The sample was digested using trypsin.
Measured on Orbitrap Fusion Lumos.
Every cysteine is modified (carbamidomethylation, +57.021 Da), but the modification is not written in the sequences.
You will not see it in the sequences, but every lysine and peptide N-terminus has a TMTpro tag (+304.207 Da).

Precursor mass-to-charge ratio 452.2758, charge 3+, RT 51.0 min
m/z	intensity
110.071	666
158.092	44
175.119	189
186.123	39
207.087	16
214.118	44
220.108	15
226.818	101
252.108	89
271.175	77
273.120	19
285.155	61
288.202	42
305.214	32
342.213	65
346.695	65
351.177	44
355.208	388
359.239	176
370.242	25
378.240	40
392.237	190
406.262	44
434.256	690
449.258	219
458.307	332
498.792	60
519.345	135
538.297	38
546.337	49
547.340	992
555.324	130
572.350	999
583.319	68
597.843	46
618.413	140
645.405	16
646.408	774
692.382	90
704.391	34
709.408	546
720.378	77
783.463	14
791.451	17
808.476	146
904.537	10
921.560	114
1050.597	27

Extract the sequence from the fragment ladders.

At charge 3+, a precursor m/z of 452.2758 gives a neutral mass of 1353.806 Da.

y-ion ladder, read starting at the C-terminus, from H2O plus a proton (19.018):
y1 175.119: +156.101 = R
y2 288.202: +113.083 = L/I
y3 359.239: +71.037 = A
y4 458.307: +99.068 = V
y5 572.350: +114.043 = N
y6 709.408: +137.058 = H
y7 808.476: +99.068 = V
y8 921.560: +113.084 = L/I
Remaining mass between the last y ion and MH+: 433.25 = E with the terminal +304.21

The b series is read from the N-terminus and starts from a proton (1.007):
b1 434.256: +433.249 = E with the terminal +304.21
b2 547.340: +113.084 = L/I
b3 646.408: +99.068 = V
b4 783.463: +137.055 = H

Calculated mass 1353.805 Da; matched peptide ELVHNVALR. The mass differences alone cannot distinguish L from I.

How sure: 99%
Ion assignments: immonium H 110.071; y1-NH3 158.092; y1 175.119; int(NV-CO) 186.123; int(NV) 214.118; int(HN) 252.108; y2-NH3 271.175; int(NVA) 285.155; y2 288.202; whole tag 305.214; y3-NH3 342.213; y6-NH3 2+ 346.695; int(VHN) 351.177; y6 2+ 355.208; y3 359.239; b4 2+ 392.237; a1 406.262; b1 434.256; b5 2+ 449.258; y4 458.307; b6 2+ 498.792; a2 519.345; b2 547.340; y5-NH3 555.324; y5 572.350; a3 618.413; b3 646.408; y6-NH3 692.382; y6 709.408; b4 783.463; y7-NH3 791.451; y7 808.476; y8-NH3 904.537; y8 921.560; b7-NH3 1050.597